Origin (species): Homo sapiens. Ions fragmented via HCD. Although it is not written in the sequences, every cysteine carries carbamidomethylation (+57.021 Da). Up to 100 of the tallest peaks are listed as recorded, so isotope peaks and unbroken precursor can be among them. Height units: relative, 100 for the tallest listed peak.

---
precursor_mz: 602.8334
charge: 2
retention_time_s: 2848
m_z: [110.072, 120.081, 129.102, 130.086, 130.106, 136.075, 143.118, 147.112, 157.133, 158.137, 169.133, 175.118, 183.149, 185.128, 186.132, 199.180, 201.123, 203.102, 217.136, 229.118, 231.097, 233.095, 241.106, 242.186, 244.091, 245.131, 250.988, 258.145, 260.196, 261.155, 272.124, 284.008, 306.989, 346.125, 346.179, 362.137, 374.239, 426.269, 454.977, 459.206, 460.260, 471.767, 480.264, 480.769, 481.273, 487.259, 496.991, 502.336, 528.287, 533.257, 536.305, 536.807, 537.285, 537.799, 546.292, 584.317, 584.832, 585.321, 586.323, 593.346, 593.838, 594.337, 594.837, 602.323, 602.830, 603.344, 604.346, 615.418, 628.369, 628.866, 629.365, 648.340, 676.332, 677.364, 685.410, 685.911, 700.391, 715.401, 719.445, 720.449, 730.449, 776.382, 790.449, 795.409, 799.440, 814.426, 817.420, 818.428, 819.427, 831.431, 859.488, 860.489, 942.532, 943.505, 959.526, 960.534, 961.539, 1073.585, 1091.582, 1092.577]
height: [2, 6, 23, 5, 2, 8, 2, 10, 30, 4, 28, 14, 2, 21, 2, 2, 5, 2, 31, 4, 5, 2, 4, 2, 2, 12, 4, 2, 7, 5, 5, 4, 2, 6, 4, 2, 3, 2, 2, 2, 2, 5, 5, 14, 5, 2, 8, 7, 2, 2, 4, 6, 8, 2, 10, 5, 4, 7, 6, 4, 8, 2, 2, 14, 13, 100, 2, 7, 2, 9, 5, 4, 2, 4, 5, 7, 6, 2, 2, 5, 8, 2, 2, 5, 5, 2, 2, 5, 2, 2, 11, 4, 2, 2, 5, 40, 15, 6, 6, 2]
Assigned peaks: y1 147.112, y2 261.155, y3 374.239, y4 502.336, y5 615.418, y6 730.449, y7 859.488, y8 960.534, y8++ 480.769, y9 1091.582, y9++ 546.292, b2 245.131, b3 346.179, b7 831.431, y1-H2O 129.102, y1-NH3 130.086, y8-H2O 942.532, y8-NH3 943.505, y8-H2O++ 471.767, y9-H2O++ 537.285, a2 217.136, p++ 602.830, int TED 346.125, int MTE 362.137, int TEDI 459.206, y1-H2O 13C 130.106, y8++ 13C 481.273, y7 13C 860.489, y8 13C 961.539, y9 13C 1092.577
Possible sequences:
1. LMTEDIKLNK, 99%
Monoisotopic mass: 1203.6533 Da | Precursor mass error: -0.9 ppm | Explained intensity: 37% | Protein: Eukaryotic translation initiation factor 4 gamma 1 (EIF4G1, Q04637) | Species: Homo sapiens | Residues whose order the peaks leave open: none